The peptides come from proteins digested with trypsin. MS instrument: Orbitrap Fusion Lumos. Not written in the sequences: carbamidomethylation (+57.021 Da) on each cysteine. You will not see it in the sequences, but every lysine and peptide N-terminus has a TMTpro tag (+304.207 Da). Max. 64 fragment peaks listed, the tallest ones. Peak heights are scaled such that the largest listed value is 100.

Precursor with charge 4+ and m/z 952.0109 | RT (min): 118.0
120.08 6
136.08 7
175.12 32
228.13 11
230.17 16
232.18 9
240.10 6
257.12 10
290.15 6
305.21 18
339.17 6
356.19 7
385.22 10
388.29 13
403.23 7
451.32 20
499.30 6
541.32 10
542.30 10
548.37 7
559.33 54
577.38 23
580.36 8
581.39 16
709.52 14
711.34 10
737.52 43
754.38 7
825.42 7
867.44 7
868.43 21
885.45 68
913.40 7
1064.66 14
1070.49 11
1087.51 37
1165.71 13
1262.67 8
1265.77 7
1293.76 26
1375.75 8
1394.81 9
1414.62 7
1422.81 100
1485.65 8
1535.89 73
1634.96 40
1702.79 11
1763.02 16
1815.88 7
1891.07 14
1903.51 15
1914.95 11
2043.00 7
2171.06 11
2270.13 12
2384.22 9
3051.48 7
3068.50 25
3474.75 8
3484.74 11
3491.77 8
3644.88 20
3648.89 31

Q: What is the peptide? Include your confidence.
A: KPTETQELVQQVLSLATQDSDNPDLRDR
Reliability: 99%
Runners-up: -

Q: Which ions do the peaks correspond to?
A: 175.12 = y1; 290.15 = y2; 559.33 = y4; 885.45 = y7; 1087.51 = y9; 1702.79 = y15; 1815.88 = y16; 1914.95 = y17; 2043.00 = y18; 2171.06 = y19; 2270.13 = y20; 3068.50 = y27; 737.52 = b1; 1064.66 = b4; 1165.71 = b5; 1293.76 = b6; 1422.81 = b7; 1535.89 = b8; 1634.96 = b9; 1763.02 = b10; 1891.07 = b11; 541.32 = y4-H2O; 542.30 = y4-NH3; 754.38 = y6-NH3; 867.44 = y7-H2O; 868.43 = y7-NH3; 1070.49 = y9-NH3; 1414.62 = y12-NH3; 1485.65 = y13-NH3; 3051.48 = y27-NH3; 709.52 = a1; 1265.77 = a6; 1394.81 = a7; 228.13 = int VQ; 257.12 = int QQ; 356.19 = int VQQ; 385.22 = int DLR; 305.21 = whole tag

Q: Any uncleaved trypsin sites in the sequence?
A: 1 found, after R26.

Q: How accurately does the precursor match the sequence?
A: The error is -0.1 ppm, given a calculated m/z of 952.0110.

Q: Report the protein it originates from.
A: AP-1 complex subunit beta-1 (Ap1b1, O35643), residues 495 to 522.